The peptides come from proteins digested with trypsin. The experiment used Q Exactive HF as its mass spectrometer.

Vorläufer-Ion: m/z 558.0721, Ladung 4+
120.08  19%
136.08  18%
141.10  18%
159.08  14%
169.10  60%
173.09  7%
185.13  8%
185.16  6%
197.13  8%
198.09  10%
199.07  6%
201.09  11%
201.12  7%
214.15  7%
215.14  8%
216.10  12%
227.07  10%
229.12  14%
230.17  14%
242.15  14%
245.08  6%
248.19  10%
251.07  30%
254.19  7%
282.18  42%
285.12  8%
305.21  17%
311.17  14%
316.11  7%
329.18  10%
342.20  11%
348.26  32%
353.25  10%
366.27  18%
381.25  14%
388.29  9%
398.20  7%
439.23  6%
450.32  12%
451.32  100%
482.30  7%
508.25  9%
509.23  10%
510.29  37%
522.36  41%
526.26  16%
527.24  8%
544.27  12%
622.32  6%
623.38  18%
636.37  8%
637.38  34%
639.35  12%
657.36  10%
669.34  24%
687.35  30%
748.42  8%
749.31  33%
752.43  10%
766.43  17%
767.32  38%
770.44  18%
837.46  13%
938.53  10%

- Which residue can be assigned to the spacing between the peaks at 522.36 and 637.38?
  The gap comes to 115.02. The residue that fits is aspartate (D), residue mass 115.03.

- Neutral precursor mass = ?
  (m/z − 1.00728) × 4 = 2228.259 Da.

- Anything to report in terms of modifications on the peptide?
  Yes; a TMTpro tag on K18.

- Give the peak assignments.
  451.32 [y1 +K[+304.2071]] | 522.36 [y2 +A] | 637.38 [y3 +D] | 766.43 [y4 +E] | 837.46 [y5 +A] | 242.15 [b2 +QL] | 329.18 [b3 +S] | 544.27 [b5 +QS] | 657.36 [b6 +L] | 770.44 [b7 +L] | 938.53 [b9 +PA] | 748.42 [y4-18] | 311.17 [b3-18] | 439.23 [b4-18] | 526.26 [b5-18] | 527.24 [b5-17] | 639.35 [b6-18] | 752.43 [b7-18] | 214.15 [a2] | 282.18 [LPA internal] | 316.11 [AED internal] | 342.20 [IVE internal] | 381.25 [PAIV internal] | 510.29 [PAIVE internal] | 623.38 [PAIVEL internal] | 305.21 [cleaved tag]

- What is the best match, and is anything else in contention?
  QLSQSLLPAIVELAEDAK[+304.2071] (99%)

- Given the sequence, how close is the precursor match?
  Using the theoretical m/z of 558.0720, one obtains an error of +0.2 ppm.

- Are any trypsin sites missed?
  Zero missed sites.

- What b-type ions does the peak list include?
  b2, b3, b5, b6, b7 and b9.